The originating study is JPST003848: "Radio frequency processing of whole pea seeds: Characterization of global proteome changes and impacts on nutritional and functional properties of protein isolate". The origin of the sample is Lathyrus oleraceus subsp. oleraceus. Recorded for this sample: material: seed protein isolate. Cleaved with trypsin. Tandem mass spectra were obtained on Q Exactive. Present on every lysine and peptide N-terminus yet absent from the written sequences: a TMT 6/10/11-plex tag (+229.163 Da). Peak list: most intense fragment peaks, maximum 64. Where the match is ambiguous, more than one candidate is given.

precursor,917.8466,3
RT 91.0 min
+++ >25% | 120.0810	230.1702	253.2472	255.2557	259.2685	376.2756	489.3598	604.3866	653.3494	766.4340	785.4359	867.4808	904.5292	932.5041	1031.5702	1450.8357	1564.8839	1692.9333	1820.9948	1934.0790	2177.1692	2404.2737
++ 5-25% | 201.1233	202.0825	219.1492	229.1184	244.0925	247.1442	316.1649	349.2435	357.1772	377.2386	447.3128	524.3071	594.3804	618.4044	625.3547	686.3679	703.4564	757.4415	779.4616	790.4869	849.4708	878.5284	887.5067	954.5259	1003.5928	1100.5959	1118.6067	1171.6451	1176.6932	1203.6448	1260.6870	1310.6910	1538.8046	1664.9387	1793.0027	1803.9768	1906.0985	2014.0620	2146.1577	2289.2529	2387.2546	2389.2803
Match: FFEITPEKNPQLQDLDIFV
Reliability: fairly high, 85%
Modifications: only the fixed ones
Backbone bonds with an ion: 8 of 18
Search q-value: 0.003
Cleavage: one end was not made by the enzyme
Residues whose order the peaks leave open: P6-K8, P10-D14, L15-V19
Marked peaks:
120.08,imm F
230.17,tag ion
247.14,y2-H2O+
349.24,a1+
377.24,b1+
524.31,b2+
625.35,a3+
653.35,b3+
766.43,b4+
849.47,b5-H2O+
867.48,b5+
1450.84,b8+
1564.88,b9+
2146.16,b14+